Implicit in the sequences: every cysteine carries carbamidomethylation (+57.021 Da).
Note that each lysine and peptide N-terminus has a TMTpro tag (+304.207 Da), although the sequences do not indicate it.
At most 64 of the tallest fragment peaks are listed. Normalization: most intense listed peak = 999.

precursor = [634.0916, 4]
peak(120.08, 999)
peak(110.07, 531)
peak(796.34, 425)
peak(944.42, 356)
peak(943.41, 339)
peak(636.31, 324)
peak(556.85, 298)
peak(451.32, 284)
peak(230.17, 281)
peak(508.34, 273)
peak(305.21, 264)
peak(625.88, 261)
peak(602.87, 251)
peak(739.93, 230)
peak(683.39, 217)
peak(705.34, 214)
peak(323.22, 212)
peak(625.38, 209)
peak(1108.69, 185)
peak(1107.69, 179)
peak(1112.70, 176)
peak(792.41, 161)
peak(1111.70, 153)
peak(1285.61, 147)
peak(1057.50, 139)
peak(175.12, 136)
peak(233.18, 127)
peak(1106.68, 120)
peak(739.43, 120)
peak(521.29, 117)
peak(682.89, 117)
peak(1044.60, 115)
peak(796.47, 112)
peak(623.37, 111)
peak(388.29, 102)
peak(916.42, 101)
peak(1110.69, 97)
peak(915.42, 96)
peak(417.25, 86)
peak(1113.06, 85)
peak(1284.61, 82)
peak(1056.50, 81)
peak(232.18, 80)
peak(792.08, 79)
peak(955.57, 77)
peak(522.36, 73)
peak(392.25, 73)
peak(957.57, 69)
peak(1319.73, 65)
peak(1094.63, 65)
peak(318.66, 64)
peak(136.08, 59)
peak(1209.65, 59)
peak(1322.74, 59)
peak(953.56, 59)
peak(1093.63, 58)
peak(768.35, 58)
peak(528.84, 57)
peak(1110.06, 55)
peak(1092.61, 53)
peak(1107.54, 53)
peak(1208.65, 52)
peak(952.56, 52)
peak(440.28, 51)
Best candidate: SEDCFILDHGKDGK
Posterior probability: 0.99
Also possible: none
Elemental formula: C92[13C]21H180N22[15N]6O34S
Monoisotopic mass: 2532.3464 Da
Explained intensity: 54%
Backbone bonds with an ion: 12 of 13
Observed mass: 2532.337 Da
Residues the ladder does not order: G10-K11
Assigned peaks:
110.07	immonium H
120.08	immonium F
305.21	whole tag
392.25	b(1)
417.25	y(6)^3
451.32	y(1)
508.34	y(2)
521.29	b(2)
556.85	y(5)^2
623.37	y(3)
625.38	y(6)^2
625.88	y(6)^2 13C
636.31	b(3)
682.89	y(7)^2
739.43	y(8)^2
768.35	a(4)
796.34	b(4)
915.42	a(5)
916.42	a(5) 13C
943.41	b(5)
944.42	b(5) 13C
1056.50	b(6)
1284.61	b(8)

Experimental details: Sample: Homo sapiens. Digested with trypsin. Setup: Orbitrap Exploris 480, HCD.